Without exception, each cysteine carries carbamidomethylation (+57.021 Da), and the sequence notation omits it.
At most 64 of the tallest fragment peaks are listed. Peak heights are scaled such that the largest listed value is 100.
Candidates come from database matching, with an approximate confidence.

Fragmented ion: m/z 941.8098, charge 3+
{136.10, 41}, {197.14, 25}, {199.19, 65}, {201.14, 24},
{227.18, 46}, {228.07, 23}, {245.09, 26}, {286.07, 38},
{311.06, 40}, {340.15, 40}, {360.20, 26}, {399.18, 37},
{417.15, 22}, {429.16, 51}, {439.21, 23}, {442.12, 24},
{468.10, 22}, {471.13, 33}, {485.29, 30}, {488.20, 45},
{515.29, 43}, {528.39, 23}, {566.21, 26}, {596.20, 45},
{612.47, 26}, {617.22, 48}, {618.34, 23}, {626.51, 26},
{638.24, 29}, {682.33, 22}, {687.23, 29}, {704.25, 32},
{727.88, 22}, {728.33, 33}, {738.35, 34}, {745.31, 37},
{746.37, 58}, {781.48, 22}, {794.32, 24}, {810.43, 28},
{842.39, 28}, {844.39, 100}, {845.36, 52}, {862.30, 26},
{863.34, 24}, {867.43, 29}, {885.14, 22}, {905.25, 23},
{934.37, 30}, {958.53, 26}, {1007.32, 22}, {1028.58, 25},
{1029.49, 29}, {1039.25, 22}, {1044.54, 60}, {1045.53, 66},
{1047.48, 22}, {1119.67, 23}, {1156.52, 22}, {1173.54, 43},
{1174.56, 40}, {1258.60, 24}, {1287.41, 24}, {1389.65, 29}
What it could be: {"ILILDEATSSLDYESESLVQEALER": "very strong, 99%"}
PTMs: none | Elemental formula: C122H199N29O47 | Monoisotopic mass: 2822.4073 Da | Error: +0.1 ppm | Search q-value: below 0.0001 | Species: Trichodesmium erythraeum | Measured neutral mass: 2822.408 Da
Explained peaks:
{136.10, 41} immonium Y, {197.14, 25} n/a, {199.19, 65} a2, {201.14, 24} n/a,
{227.18, 46} b2, {228.07, 23} n/a, {245.09, 26} n/a, {286.07, 38} n/a,
{311.06, 40} n/a, {340.15, 40} b3, {360.20, 26} n/a, {399.18, 37} y3-H2O,
{417.15, 22} y3, {429.16, 51} n/a, {439.21, 23} n/a, {442.12, 24} n/a,
{468.10, 22} n/a, {471.13, 33} n/a, {485.29, 30} n/a, {488.20, 45} y4,
{515.29, 43} n/a, {528.39, 23} n/a, {566.21, 26} n/a, {596.20, 45} n/a,
{612.47, 26} n/a, {617.22, 48} y5, {618.34, 23} y5 13C, {626.51, 26} n/a,
{638.24, 29} n/a, {682.33, 22} n/a, {687.23, 29} n/a, {704.25, 32} n/a,
{727.88, 22} n/a, {728.33, 33} y6-NH3, {738.35, 34} n/a, {745.31, 37} y6,
{746.37, 58} n/a, {781.48, 22} n/a, {794.32, 24} n/a, {810.43, 28} n/a,
{842.39, 28} n/a, {844.39, 100} y7, {845.36, 52} y7 13C, {862.30, 26} n/a,
{863.34, 24} n/a, {867.43, 29} n/a, {885.14, 22} n/a, {905.25, 23} n/a,
{934.37, 30} y16++ or b17++, {958.53, 26} n/a, {1007.32, 22} n/a, {1028.58, 25} y18++,
{1029.49, 29} n/a, {1039.25, 22} n/a, {1044.54, 60} y9, {1045.53, 66} n/a,
{1047.48, 22} n/a, {1119.67, 23} y20-H2O++, {1156.52, 22} b11 or y10-NH3, {1173.54, 43} y10,
{1174.56, 40} y10 13C, {1258.60, 24} n/a, {1287.41, 24} n/a, {1389.65, 29} y12

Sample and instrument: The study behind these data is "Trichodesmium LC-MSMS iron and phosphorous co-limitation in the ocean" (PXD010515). The sample is from Trichodesmium erythraeum IMS101. Sample details: strain: IMS101. The digesting enzyme was trypsin. Measured on Orbitrap Fusion. Expect fragment mass errors of up to 0.5 m/z.